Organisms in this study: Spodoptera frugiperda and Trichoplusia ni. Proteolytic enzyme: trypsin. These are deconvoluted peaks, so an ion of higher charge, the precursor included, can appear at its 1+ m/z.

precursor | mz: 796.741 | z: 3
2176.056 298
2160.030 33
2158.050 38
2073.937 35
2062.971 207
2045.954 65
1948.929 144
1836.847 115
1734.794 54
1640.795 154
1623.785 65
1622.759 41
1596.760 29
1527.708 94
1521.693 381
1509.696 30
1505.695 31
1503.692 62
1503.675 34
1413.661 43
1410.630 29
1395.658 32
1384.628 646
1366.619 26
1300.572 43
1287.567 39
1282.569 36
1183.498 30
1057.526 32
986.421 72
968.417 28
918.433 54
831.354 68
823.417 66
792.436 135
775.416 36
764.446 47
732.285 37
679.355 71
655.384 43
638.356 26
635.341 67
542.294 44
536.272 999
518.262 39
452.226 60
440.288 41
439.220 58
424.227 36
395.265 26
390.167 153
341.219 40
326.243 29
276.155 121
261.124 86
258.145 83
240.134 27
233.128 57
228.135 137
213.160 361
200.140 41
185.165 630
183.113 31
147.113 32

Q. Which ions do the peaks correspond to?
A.
y1	147.11
a2	185.17
internal LN-CO	200.14
b2	213.16
internal LN	228.14
internal PY-CO	233.13
y2-H2O	258.15
internal PY	261.12
y2	276.16
b3	326.24
internal LNL	341.22
internal PYE	390.17
y3	439.22
b4	440.29
internal TNVH	452.23
y4-H2O	518.26
y4	536.27
y5	635.34
y7	823.42
y16^2	918.43
y9	1057.53
y11	1287.57
y12-H2O	1366.62
y12	1384.63
y13-H2O	1503.68
y13	1521.69
y15	1734.79
y17	1948.93
y18-NH3	2045.95
y18	2062.97
y19-H2O	2158.05
y19	2176.06

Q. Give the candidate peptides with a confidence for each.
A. LVLNLTNVHPDDSFSTVPYEK - confident

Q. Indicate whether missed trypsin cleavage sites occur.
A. There are none.

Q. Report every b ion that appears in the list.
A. b2, b3 and b4.

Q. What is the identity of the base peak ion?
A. At m/z 536.272 the ion is y4, which denotes the last 4 residues (PYEK), charge 1+.

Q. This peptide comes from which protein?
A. Leukotriene A-4 hydrolase isoform X1 (LOC113504874, A0A7E5WQX7, Trichoplusia ni), residues 408 to 428.